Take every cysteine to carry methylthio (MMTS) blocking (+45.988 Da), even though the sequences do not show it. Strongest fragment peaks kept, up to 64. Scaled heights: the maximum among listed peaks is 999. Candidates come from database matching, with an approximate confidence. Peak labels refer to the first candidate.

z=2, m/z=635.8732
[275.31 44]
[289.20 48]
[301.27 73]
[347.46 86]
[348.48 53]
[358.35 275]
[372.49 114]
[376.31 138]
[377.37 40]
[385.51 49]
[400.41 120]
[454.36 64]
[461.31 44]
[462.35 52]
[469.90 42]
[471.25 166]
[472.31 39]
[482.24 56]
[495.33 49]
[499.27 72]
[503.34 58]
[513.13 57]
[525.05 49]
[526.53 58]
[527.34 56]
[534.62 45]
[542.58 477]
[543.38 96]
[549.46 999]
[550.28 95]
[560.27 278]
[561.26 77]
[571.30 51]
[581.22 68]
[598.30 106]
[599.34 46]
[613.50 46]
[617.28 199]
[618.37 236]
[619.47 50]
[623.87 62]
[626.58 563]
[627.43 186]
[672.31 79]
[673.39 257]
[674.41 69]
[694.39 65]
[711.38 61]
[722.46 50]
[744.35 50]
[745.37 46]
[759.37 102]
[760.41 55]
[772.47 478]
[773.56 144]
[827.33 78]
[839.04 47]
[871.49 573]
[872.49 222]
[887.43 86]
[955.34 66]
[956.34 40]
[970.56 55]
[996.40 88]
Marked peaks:
y2: 275.31
a5: 471.25
b5-17: 482.24
b5: 499.27
y4: 503.34
y10^2+: 542.58
y5: 560.27
y5 isotope: 561.26
b6-17: 581.22
b6: 598.30
b6 isotope: 599.34
p-18^2+: 626.58
y6: 673.39
y6 isotope: 674.41
b7-17: 694.39
b7: 711.38
y7: 772.47
y7 isotope: 773.56
y8: 871.49
y8 isotope: 872.49
y9: 970.56
b10: 996.40
Candidates:
  GENVVVLGVEKK [0.99]
Modifications: none | Monoisotopic mass: 1269.7293 Da | Precursor error: +2.0 ppm | Explained intensity: 49% | Source protein: Proteasome subunit alpha type-7-1 (BEMITA_LOCUS1735, A0A9N9ZYS4) | Protein positions: 96-107 | Observed mass: 1269.732 Da | Order taken from the database: G1-E2, V9-E10

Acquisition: Derived from Bemisia tabaci. Conditions of this sample: material: whole adult insects; medium: cotton seedlings. The peptides come from proteins digested with trypsin. Instrument for these spectra: LTQ Orbitrap Velos. Fragment tolerance: 0.5 m/z.